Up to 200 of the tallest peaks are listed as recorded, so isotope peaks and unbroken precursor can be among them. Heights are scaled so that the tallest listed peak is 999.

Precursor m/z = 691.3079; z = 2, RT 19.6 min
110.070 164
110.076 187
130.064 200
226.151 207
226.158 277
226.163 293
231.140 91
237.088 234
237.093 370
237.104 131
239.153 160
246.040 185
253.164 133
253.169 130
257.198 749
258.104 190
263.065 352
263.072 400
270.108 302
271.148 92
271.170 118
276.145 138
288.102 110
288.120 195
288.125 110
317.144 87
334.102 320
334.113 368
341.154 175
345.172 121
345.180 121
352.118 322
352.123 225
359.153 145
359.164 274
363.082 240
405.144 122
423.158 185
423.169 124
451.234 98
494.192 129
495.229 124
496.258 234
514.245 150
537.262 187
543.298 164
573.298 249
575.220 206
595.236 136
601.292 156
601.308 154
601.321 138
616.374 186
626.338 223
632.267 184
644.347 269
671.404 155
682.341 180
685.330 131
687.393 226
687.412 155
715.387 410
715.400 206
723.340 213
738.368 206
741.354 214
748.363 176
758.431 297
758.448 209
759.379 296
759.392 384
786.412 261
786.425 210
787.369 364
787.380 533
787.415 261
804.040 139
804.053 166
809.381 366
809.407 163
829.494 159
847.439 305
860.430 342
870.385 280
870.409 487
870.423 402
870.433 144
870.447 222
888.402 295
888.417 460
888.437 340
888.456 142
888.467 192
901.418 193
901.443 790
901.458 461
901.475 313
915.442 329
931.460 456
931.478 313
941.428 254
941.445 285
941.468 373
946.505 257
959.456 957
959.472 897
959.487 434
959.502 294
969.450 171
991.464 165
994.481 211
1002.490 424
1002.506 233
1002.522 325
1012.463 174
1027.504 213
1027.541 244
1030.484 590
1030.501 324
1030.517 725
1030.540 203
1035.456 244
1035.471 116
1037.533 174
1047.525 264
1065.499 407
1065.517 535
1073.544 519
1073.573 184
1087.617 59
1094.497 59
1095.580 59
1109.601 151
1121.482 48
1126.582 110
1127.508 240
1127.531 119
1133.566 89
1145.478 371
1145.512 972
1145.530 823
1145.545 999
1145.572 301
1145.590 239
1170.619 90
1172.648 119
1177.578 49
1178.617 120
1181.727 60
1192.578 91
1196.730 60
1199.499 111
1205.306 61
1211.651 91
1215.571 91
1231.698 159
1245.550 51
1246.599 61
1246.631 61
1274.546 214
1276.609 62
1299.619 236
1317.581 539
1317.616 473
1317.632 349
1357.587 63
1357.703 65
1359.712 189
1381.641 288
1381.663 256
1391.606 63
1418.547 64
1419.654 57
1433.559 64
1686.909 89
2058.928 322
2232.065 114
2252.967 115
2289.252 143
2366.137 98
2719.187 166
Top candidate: EDLRSWTAADM(ox)A 90%
Modifications: oxidation on M11; Formula: C57H88N16O22S; Calculated monoisotopic mass: 1380.5980 Da; Precursor mass error: +2.4 ppm; Matched intensity: 20%; Bonds covered: 7 of 11; Precursor neutral mass: 1380.601 Da; Order not fixed by the main ion series: E1-R4, M11-A12
Ion assignments: b8+ 959.456 | b10+ 1145.530 | y10-CH4SO+ 1073.544 | b7-H2O+ 870.409 | b7+ 888.417 | a8+ 931.460 | b6+ 787.369 | a7+ 860.430 | b9+ 1030.501 | y3+ 352.118 | y3-H2O+ 334.102 | a6+ 759.379 | b8-H2O+ 941.445 | a5+ 573.298 | b10-H2O+ 1127.508 | y2+ 237.088 | b4-H2O+ 496.258 | a9+ 1002.506 | b11-H2O+ 1274.546 | y3-CH4SO+ 288.120 | y4+ 423.158 | b9-H2O+ 1012.463 | b5+ 601.292 | b4+ 514.245 | y4-CH4SO+ 359.153 | y6+ 595.236 | y5+ 494.192 | y4-H2O+ 405.144

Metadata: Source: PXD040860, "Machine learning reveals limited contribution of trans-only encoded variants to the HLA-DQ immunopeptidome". The sample was prepared from Homo sapiens. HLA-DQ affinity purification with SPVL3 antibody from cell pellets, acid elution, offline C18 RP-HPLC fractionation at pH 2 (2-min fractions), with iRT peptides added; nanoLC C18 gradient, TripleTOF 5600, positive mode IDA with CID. Sample conditions: run type: fraction series; strain: IHW09100; material: HLA-homozygous B lymphoblastoid cells; medium: RPMI with 15% fetal bovine serum and sodium pyruvate; extract: HLA-DQ-bound peptides (SPVL3 antibody affinity eluate); fraction: RP-HPLC fraction 21. Protease treatment was omitted before the peptides were measured. MS/MS acquired on TripleTOF 5600.